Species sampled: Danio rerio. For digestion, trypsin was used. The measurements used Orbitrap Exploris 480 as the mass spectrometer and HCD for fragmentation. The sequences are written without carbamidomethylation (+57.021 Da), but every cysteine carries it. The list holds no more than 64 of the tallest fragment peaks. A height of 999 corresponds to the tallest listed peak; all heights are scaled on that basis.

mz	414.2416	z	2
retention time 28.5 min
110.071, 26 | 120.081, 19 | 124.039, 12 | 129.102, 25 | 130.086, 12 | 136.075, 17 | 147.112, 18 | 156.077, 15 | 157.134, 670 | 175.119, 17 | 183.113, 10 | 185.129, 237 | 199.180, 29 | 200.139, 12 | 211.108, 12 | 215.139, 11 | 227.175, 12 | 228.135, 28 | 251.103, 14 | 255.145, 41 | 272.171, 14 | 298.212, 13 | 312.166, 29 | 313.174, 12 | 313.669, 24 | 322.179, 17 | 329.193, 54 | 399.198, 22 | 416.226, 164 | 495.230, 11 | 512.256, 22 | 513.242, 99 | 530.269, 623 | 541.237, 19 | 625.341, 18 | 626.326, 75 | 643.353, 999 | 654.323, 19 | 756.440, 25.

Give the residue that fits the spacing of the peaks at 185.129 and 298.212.
The spacing of 113.083 matches leucine or isoleucine (L/I), whose residue mass is 113.084.

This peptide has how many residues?
The peptide is 8 residues long.

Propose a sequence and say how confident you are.
AIINSGPR (0.99)

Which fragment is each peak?
175.12: y1 +R, 272.17: y2 +P, 329.19: y3 +G, 416.23: y4 +S, 530.27: y5 +N, 643.35: y6 +I, 322.18: y6++, 756.44: y7 +I, 185.13: b2 +AI, 298.21: b3 +I, 255.15: y2-NH3, 312.17: y3-NH3, 399.20: y4-NH3, 512.26: y5-H2O, 513.24: y5-NH3, 625.34: y6-H2O, 626.33: y6-NH3, 313.17: y6-H2O++, 313.67: y6-NH3++, 157.13: a2, 199.18: II-CO internal, 200.14: IN-CO internal, 227.18: II internal, 228.14: IN internal

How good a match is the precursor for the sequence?
Calculated m/z: 414.2403; error: +3.1 ppm.

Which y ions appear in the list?
y1, y2, y3, y4, y5, y6 and y7.